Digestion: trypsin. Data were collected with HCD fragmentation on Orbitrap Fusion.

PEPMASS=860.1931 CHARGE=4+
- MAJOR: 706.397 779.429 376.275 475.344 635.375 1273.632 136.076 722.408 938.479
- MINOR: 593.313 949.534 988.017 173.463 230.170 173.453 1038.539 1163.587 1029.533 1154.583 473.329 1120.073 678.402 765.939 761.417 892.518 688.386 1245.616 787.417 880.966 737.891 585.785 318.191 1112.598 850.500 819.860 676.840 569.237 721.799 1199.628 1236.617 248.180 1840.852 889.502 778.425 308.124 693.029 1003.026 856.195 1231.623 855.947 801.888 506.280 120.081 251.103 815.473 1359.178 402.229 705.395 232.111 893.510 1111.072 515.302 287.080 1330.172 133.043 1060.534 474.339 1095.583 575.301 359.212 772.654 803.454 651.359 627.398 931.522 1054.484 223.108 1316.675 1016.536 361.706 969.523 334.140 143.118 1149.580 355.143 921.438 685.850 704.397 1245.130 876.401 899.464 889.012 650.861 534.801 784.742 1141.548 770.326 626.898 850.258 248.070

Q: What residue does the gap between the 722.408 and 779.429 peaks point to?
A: Delta = 57.021; match: glycine (G) (residue mass 57.021).

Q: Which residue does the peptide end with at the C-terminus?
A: Lysine, i.e. K.

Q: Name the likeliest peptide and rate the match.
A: [+229.1629]-EFSLPPC[+57.0215]VDEK[+229.1629]DVTYSYGLGSC[+57.0215]VK[+229.1629]
Estimated probability: 99%
Other contenders: none

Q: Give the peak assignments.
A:
706.40  b_4
779.43  y_5
376.28  y_1
475.34  y_2
635.38  y_3
1273.63  b_18++
136.08  immonium Y
722.41  y_4
938.48  b_12++
593.31  b_3
949.53  y_7
988.02  b_13++
230.17  intact tag
1038.54  b_14++
1163.59  b_16++
1029.53  b_14-H2O++
1154.58  b_16-H2O++
1120.07  b_15++
678.40  a_4
761.42  y_5-H2O
892.52  y_6
688.39  b_4-H2O
880.97  b_11++
318.19  y_3++
1112.60  y_8
569.24  PPC[+57.0215]VD internal
1199.63  y_9
308.12  SYG internal
506.28  b_2
120.08  immonium F
251.10  YS internal
1111.07  b_15-H2O++
1330.17  b_19++
133.04  immonium C(cam)
1060.53  b_7
575.30  b_3-H2O
359.21  b_1
803.45  b_5
931.52  y_7-H2O
223.11  YS-CO internal
361.71  y_4++
355.14  PPC[+57.0215] internal
704.40  y_4-H2O
1245.13  b_17++
248.07  SC[+57.0215] internal